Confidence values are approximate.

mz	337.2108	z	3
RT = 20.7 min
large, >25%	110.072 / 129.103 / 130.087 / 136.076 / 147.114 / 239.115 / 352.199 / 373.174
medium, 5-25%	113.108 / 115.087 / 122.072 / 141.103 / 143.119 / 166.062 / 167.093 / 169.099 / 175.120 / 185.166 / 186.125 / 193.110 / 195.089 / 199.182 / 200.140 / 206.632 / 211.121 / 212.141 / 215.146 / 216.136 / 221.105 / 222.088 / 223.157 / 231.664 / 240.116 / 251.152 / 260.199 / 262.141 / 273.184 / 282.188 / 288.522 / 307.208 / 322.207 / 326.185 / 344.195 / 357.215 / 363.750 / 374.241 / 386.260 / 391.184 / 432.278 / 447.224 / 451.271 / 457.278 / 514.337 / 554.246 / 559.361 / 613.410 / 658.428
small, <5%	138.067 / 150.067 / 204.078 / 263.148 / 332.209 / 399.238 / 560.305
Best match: THIVK(cam)NLK 0.75
Neutral mass: 1008.611 Da
Marked peaks: 110.07 imm. H | 129.10 y1-H2O+ | 130.09 y1-NH3+ | 147.11 y1+ | 211.12 a2+ | 221.11 b2-H2O+ | 239.12 b2+ | 260.20 y2+ | 352.20 b3+ | 357.22 y3-NH3+ | 374.24 y3+ | 386.26 y6++ | 399.24 internal VK(cam)N | 451.27 b4+ | 559.36 y4+ | 658.43 y5+

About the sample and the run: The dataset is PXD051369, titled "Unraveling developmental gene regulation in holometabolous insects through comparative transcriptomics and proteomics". Biological source: Bombyx mori. Experimental condition: material: whole animal; time: egg, freshly laid (white); stage: egg. The digestion used trypsin. The spectra come from Orbitrap Exploris 480, and fragmentation was by HCD.